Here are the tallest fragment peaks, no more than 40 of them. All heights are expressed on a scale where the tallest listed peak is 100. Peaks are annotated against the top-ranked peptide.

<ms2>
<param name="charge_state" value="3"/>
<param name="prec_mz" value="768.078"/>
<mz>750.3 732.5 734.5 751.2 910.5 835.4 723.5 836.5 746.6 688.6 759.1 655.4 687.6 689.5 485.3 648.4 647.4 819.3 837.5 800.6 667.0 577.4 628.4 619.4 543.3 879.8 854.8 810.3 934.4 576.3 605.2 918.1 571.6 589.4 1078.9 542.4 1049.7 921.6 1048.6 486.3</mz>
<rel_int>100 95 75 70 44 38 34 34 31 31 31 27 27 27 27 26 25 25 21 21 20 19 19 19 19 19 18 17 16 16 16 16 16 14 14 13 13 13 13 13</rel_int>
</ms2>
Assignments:
576.3 → y5
619.4 → b12-H2O^2
628.4 → b12^2
647.4 → y6
688.6 → y13^2
734.5 → y7 or b14^2
835.4 → y8
910.5 → b9-NH3
921.6 → b18^2
934.4 → y9
1078.9 → b21^2
Matches:
- NLGEIN[Deamidated]TALNTLLVTSADSNLK, 20%
- N[Deamidated]LGEINTALNTLLVTSADSNLK, 15%
- NLGEINTALN[Deamidated]TLLVTSADSNLK, 10%
- something unlisted, 55%
Neutral mass: 2301.212 Da

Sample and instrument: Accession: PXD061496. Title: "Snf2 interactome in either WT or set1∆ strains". The specimen is from Saccharomyces cerevisiae. Sample conditions: material: Snf2-GFP affinity purification; extract: GFP nanobody pull-down, in-gel trypsin digest. Proteins were subjected to digestion with trypsin. The mass spectrometer used for acquisition was Orbitrap Fusion. Fragment tolerance: 0.5 m/z.